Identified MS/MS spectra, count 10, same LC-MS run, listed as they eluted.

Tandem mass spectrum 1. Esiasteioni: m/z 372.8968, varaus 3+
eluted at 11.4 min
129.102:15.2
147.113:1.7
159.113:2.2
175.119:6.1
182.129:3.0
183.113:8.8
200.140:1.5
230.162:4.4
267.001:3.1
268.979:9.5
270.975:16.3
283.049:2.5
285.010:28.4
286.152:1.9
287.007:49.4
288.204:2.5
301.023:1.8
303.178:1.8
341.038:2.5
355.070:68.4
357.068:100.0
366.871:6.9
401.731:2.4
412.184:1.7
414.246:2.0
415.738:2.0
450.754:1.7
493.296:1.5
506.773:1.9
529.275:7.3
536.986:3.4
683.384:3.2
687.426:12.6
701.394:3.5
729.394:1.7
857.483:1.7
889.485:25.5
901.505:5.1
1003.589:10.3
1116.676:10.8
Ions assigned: 286.152 b2 | 414.246 b3 | 493.296 b8^2 | 529.275 b4 | 701.394 a6 | 729.394 b6 | 857.483 b7 | 1116.676 precursor
Rank 1: REKDTVKKL (probable, 90%)
Mods: none
Bond coverage: 6 of 8
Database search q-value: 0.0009

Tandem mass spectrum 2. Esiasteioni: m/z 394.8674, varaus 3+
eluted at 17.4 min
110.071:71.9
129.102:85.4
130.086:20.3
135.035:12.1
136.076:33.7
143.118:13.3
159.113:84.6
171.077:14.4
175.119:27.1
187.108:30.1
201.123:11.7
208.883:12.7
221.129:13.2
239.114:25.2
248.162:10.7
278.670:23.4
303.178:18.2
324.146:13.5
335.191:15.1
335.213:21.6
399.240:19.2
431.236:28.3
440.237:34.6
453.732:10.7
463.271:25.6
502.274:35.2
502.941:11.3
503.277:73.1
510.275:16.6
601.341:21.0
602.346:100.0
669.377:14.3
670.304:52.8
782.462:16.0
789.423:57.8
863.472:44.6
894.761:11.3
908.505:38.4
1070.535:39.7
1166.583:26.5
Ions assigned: 110.071 Imm-H | 171.077 a2 | 175.119 y1 | 303.178 y2 | 335.191 y5^2 | 440.237 y3 | 669.377 y5 | 782.462 y6
Rank 1: [-17.0265]-QSSDLTKHQR (confident, 99%)
Mods: cyclisation to pyroglutamate on the N-terminus
Bond coverage: 5 of 9
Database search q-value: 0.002

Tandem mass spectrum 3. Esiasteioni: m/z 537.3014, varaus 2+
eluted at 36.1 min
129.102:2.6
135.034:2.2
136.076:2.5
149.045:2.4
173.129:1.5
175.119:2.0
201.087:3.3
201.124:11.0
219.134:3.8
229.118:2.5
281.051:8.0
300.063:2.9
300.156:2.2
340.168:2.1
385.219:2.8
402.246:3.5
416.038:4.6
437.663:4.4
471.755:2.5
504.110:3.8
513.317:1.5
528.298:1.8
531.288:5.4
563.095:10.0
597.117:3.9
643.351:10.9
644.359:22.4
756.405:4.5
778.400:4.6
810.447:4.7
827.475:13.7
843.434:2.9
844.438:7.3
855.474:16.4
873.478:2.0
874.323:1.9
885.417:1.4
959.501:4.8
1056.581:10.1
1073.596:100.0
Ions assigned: 201.124 y2-H2O | 219.134 y2 | 385.219 b3 | 471.755 b8^2 | 513.317 b4 | 528.298 precursor-H2O^2 | 756.405 b6 | 827.475 a7 | 855.474 b7 | 1073.596 precursor
Rank 1: REVKNEVSL (probable, 85%)
Mods: none
Bond coverage: 5 of 8
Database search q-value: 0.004
Further peaks fit a co-eluting peptide: DIAEPGSVAGR (2+, m/z 536.28): 175.119 y1 | 229.118 b2 | 300.156 b3 | 402.246 y4 | 643.351 y7 | 843.434 y9

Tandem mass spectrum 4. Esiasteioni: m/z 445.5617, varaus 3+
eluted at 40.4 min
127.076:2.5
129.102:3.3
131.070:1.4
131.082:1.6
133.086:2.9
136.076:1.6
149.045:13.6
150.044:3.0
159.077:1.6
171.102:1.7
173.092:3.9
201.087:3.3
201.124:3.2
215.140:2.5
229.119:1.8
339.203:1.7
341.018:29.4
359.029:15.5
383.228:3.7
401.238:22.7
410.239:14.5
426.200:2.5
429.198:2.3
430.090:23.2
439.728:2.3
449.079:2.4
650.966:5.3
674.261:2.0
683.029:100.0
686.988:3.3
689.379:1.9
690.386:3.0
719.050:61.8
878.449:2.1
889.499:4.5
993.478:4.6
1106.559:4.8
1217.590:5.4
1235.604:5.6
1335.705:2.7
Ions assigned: 201.124 a2 | 229.119 b2 | 439.728 y7^2 | 689.379 y5-H2O | 878.449 y7 | 993.478 y8 | 1106.559 y9 | 1217.590 y10-H2O | 1235.604 y10
Rank 1: VEIDNGKQREF (probable, 90%)
Mods: none
Bond coverage: 4 of 10
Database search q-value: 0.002

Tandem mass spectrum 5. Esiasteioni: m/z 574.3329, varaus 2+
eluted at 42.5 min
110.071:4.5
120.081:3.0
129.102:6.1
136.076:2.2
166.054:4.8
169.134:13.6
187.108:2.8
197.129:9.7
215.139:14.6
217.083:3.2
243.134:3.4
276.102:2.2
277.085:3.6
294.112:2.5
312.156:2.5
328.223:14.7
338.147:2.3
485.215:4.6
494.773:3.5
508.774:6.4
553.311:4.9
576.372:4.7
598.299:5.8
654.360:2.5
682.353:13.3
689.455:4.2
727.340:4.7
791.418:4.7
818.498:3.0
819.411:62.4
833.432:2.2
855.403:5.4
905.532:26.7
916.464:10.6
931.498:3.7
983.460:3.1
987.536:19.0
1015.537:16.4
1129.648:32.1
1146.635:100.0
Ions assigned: 129.102 y1-H2O | 215.139 a2 | 243.134 b2 | 312.156 b3-H2O | 576.372 y5 | 689.455 y6 | 818.498 y7 | 905.532 y8
Rank 1: EISEITSIKK (probable, 90%)
Mods: none
Bond coverage: 4 of 9
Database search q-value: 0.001
Further peaks fit a co-eluting peptide: AEHFLEQQM[+15.9949] (2+, m/z 574.76): 166.054 y1 | 294.112 y2 | 338.147 b3 | 485.215 b4 | 598.299 b5 | 727.340 b6 | 855.403 b7 | 983.460 b8

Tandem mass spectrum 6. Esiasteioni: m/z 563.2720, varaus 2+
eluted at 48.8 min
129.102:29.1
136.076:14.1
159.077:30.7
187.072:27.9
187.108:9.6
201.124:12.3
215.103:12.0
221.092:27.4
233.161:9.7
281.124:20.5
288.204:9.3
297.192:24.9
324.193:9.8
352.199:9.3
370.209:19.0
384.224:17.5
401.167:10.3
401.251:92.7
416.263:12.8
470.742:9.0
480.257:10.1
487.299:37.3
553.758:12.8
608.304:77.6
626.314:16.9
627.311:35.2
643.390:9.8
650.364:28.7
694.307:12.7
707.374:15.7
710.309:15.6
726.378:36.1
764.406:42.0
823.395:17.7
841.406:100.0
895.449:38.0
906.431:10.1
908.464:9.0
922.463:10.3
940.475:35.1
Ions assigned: 136.076 Imm-Y | 288.204 y2 | 416.263 y3 | 487.299 y4 | 650.364 y5 | 764.406 y6 | 895.449 y7
Rank 1: ETMNYAQIR (confident, 99%)
Mods: none
Bond coverage: 6 of 8
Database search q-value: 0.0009
Further peaks fit a co-eluting peptide: GEVDVEQHTL (2+, m/z 563.77): 187.072 b2 | 370.209 y3 | 401.167 b4 | 627.311 y5 | 726.378 y6 | 841.406 y7 | 940.475 y8

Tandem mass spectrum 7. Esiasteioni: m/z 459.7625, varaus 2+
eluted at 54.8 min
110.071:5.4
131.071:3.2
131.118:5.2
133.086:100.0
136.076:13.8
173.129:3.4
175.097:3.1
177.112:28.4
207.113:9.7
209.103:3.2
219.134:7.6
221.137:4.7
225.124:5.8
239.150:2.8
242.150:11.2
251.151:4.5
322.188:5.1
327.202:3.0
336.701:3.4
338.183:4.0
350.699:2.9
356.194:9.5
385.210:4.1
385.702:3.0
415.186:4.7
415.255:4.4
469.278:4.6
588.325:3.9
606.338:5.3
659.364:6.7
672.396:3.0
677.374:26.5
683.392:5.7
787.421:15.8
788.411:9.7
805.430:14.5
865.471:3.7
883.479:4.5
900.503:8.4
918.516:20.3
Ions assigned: 110.071 Imm-H | 219.134 y2 | 225.124 b2-NH3 | 242.150 b2 | 322.188 AHL internal | 338.183 y3-H2O | 350.699 b6^2 | 356.194 y3 | 385.210 b7-H2O^2 | 385.702 b7-NH3^2 | 469.278 y4 | 588.325 y5-H2O | 606.338 y5 | 659.364 y6-H2O | 677.374 y6 | 787.421 b7 | 788.411 y7-NH3 | 805.430 y7 | 918.516 precursor
Rank 1: LQAHLHSL (confident, 99%)
Mods: none
Bond coverage: 7 of 7
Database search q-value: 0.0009

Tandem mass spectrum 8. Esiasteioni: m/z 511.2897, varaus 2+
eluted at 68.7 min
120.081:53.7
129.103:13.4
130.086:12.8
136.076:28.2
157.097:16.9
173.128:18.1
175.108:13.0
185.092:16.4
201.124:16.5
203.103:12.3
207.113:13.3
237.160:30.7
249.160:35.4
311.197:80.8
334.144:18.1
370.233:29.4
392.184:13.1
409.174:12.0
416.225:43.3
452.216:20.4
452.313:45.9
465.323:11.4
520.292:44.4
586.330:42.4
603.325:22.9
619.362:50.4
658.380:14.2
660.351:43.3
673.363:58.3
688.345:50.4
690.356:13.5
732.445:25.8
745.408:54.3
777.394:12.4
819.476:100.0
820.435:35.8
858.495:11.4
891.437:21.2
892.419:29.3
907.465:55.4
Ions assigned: 175.108 a2 | 185.092 b2-H2O | 203.103 b2 | 520.292 y4 | 619.362 y5 | 732.445 y6 | 819.476 y7
Rank 1: TTSLVLTMR (confident, 99%)
Mods: none
Bond coverage: 4 of 8
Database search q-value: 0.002

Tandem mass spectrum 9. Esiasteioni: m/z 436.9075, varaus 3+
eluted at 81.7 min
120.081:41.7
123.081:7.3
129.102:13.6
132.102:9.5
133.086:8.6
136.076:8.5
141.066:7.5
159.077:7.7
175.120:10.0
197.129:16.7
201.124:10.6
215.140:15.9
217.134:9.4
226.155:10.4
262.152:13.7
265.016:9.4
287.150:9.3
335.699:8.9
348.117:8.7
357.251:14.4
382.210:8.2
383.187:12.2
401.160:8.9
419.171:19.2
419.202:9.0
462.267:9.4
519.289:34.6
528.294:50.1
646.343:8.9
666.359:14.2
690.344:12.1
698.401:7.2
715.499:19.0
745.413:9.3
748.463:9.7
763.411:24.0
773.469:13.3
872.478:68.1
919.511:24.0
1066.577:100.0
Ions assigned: 120.081 Imm-F | 175.120 y1 | 201.124 SI internal | 215.140 a2 | 262.152 y2 | 382.210 y7^2 | 462.267 y4 | 519.289 y5 | 528.294 b4-H2O | 666.359 y6 | 763.411 y7 | 919.511 y8 | 1066.577 y9
Rank 1: ELFRPFGSISR (confident, 99%)
Mods: none
Bond coverage: 8 of 10
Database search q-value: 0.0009

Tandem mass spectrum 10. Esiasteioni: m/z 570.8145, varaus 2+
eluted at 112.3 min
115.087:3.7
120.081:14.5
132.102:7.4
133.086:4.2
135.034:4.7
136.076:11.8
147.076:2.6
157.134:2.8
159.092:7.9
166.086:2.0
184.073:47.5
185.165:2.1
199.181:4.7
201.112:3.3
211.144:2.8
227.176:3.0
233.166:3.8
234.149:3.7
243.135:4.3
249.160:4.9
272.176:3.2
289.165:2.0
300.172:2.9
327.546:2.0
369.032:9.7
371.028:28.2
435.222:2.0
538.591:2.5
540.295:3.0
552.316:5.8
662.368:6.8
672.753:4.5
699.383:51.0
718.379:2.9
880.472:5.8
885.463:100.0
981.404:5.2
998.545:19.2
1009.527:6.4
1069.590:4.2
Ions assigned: 115.087 a2 | 120.081 Imm-F | 132.102 y1 | 136.076 Imm-Y | 159.092 Imm-W | 272.176 IW-CO internal | 300.172 IW internal | 552.316 y4 | 699.383 y5 | 885.463 y6 | 998.545 y7 | 1009.527 b8 | 1069.590 y8
Rank 1: AAIWFRTYL (confident, 99%)
Mods: none
Bond coverage: 6 of 8
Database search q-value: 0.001

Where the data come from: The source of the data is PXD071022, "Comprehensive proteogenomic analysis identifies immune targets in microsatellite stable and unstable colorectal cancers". Source species: Homo sapiens. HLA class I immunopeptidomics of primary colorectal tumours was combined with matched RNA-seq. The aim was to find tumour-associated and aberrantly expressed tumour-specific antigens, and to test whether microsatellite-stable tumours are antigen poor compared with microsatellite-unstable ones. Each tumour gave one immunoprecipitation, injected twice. Conditions of this sample: material: primary tumor tissue (colon); clinical group: colorectal adenocarcinoma; extract: HLA class I peptides (W6/32 immunoprecipitation). Peptides analyzed as is, no protease digest. Source instrument: Orbitrap Ascend.